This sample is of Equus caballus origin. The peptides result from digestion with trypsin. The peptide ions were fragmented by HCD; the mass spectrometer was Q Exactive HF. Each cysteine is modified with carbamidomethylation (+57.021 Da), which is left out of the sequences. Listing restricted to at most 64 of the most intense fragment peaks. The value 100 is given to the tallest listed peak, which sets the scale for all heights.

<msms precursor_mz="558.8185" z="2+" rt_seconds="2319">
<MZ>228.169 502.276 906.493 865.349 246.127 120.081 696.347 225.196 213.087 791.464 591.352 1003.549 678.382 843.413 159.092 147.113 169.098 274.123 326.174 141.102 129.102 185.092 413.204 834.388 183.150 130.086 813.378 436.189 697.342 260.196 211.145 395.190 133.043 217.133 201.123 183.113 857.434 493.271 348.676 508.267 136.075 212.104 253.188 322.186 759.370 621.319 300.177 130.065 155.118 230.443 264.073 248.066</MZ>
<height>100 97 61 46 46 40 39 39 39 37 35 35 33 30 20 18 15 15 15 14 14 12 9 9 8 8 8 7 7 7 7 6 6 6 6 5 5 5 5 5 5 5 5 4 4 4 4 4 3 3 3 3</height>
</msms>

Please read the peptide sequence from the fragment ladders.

Since the precursor at m/z 558.8185 has charge 2+, its neutral mass is 1115.622 Da.

Reading from the C-terminal end, the y series starts at water plus a proton (19.018):
y1 147.113: +128.095 = K
y2 260.196: +113.083 = L/I
y ion 591.352: +331.156 = unidentified residues
y ion 678.382: +87.030 = S
y ion 791.464: +113.082 = L/I
y ion 906.493: +115.029 = D
y ion 1003.549: +97.056 = P
MH+ exceeds the last y ion by 113.08, corresponding to L/I

Beginning at a proton (1.007), read the b ions from the N-terminus:
b2 211.145: +210.138 = possibly L/I + P
b3 326.174: +115.029 = D
b ion 857.434: +531.260 = unidentified residues
From the final b ion to the full peptide (MH+, water subtracted): 241.19 = possibly K + L/I

Combined: LPDLS(331.156 Da)LK. These steps give only the mass of each gap. L is written for L/I.

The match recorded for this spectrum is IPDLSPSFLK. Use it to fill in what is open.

PSF weighs 331.153, for the gap of 331.156.
The peptide's calculated mass is 1115.623 Da.

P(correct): 0.99
Peak labels: imm(F) 120.081, y1-H2O 129.102, y1-NH3 130.086, y1 147.113, int LS-H2O 183.113, a2 183.150, int SP 185.092, int LS 201.123, b2 211.145, int PD 213.087, y2 260.196, b3 326.174, int PDLS 413.204, y9-H2O^2+ 493.271, y9^2+ 502.276, y5 591.352, y6 678.382, y7 791.464, b8 857.434, y8 906.493, y9 1003.549